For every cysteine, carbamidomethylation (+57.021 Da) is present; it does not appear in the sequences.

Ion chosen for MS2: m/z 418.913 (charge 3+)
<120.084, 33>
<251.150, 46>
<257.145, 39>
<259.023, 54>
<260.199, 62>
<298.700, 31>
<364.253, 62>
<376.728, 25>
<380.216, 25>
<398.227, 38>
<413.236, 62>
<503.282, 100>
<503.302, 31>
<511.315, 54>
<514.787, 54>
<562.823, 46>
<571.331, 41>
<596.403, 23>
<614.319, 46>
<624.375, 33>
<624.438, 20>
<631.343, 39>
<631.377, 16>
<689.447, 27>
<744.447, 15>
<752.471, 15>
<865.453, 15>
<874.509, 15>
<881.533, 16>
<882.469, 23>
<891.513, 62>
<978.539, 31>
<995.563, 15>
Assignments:
260.199	y2 +LK
503.282	y4 +NE
631.343	y5 +Q
891.513	y7 +FL
514.787	y8++ +H
571.331	y9++ +I
511.315	b4
624.375	b5 +L
376.728	b6++ +Q
614.319	y5-NH3
562.823	y9-NH3++
413.236	precursor-NH3+++
251.150	internal IH
120.084	immonium F
Peptide candidates:
  LIHFLQNELK, 99%
Matched intensity: 58%
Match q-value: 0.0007
From protein: Isocitrate dehydrogenase [NADP] (icd, P56063)
Protein positions: 184-193
Neutral mass: 1253.717 Da
Order not shown by the fragments: N7-E8, L9-K10

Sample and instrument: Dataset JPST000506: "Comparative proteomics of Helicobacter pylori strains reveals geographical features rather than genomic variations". Sample conditions: organism: Helicobacter pylori. Protease used: trypsin.